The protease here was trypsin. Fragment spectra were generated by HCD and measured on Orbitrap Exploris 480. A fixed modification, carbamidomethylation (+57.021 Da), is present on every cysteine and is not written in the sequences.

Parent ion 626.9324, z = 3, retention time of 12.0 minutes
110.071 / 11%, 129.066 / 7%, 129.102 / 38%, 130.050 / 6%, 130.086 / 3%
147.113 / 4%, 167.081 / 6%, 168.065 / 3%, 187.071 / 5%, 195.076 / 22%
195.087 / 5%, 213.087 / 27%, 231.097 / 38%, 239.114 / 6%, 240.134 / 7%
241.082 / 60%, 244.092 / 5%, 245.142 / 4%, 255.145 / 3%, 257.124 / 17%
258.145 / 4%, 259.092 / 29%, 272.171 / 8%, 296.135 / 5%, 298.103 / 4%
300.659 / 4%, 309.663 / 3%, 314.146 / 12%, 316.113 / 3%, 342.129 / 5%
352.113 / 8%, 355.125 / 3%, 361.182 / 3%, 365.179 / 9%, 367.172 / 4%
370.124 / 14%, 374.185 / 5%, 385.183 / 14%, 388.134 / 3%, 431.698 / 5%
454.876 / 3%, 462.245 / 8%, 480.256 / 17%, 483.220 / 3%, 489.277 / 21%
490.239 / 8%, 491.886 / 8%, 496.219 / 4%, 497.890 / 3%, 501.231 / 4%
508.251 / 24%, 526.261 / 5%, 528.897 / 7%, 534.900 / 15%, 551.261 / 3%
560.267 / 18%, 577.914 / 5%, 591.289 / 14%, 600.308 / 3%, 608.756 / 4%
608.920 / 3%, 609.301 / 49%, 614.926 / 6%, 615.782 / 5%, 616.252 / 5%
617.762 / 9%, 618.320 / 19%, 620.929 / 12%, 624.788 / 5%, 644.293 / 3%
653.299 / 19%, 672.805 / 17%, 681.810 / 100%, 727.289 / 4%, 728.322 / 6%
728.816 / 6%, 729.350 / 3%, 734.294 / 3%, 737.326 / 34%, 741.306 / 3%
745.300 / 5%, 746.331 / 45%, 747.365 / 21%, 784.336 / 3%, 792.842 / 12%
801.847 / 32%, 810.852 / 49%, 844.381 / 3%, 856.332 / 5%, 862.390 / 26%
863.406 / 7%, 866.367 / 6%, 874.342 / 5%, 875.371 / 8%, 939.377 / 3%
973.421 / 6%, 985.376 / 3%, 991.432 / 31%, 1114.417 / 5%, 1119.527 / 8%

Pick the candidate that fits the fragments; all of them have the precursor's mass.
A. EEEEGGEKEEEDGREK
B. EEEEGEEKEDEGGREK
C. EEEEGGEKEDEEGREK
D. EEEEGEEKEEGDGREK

Answer: C

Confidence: confident
Peak identities: 681.810 = y12^2; 241.082 = b2-H2O; 810.852 = y14^2; 746.331 = y13^2; 231.097 = a2; 129.102 = y1-H2O; 737.326 = y13-H2O^2; 801.847 = y14-H2O^2; 991.432 = y8; 259.092 = b2; 862.390 = y7; 489.277 = y4; 747.365 = y6; 618.320 = y5; 653.299 = y11^2; 560.267 = y9^2; 672.805 = y12-H2O^2; 370.124 = b3-H2O; 620.929 = prec-H2O^3; 365.179 = y6-H2O^2; 875.371 = y15^2; 1119.527 = y9; 866.367 = y15-H2O^2; 973.421 = y8-H2O; 1114.417 = b10-H2O; 615.782 = y10-H2O^2; 624.788 = y10^2; 244.092 = int EGG; 374.185 = y6^2; 431.698 = y7^2; 187.071 = int EG; 258.145 = y2-H2O; 147.113 = y1; 496.219 = y8^2; 298.103 = int EEG-H2O; 300.659 = y5-H2O^2; 245.142 = y4^2; 729.350 = y6-H2O; 551.261 = y9-H2O^2; 644.293 = y11-H2O^2; 309.663 = y5^2; 130.086 = y1-NH3; 600.308 = y5-H2O; 388.134 = b3; 497.890 = y13^3; 844.381 = y7-H2O; 316.113 = int EEG